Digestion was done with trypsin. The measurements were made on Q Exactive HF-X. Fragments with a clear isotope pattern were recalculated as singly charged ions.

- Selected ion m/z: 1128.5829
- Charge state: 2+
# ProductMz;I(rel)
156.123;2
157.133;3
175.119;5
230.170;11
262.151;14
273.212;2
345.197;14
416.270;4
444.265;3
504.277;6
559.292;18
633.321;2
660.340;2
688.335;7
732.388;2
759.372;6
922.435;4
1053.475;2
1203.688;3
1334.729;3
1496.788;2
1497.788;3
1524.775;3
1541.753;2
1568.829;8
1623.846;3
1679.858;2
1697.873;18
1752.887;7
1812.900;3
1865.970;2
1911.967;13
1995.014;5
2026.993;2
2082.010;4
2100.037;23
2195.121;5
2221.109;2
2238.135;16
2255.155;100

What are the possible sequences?
[+229.1629]-DVDEAYMNK[+229.1629]VELESR [0.99]

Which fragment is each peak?
y1 (175.119); intact tag (230.170); y2 (262.151); b1 (345.197); a2 (416.270); b2 (444.265); y4 (504.277); b3 (559.292); y5 (633.321); a4 (660.340); b4 (688.335); y6 (732.388); b5 (759.372); b6 (922.435); b7 (1053.475); y8 (1203.688); y9 (1334.729); a9 (1496.788); y10 (1497.788); b9 (1524.775); y11 (1568.829); b10 (1623.846); y12-H2O (1679.858); y12 (1697.873); b11 (1752.887); y13 (1812.900); b12 (1865.970); y14 (1911.967); b13 (1995.014)

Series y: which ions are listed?
y1, y2, y4, y5, y6, y8, y9, y10, y11, y12, y13 and y14.

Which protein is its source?
Keratin, type II cytoskeletal 8 (KRT8, P05787), residues 199 to 213.

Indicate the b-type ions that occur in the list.
b1, b2, b3, b4, b5, b6, b7, b9, b10, b11, b12 and b13.

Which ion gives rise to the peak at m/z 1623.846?
The annotation at m/z 1623.846 is b10, which stands for the first 10 residues (DVDEAYMNKV), charge 1+.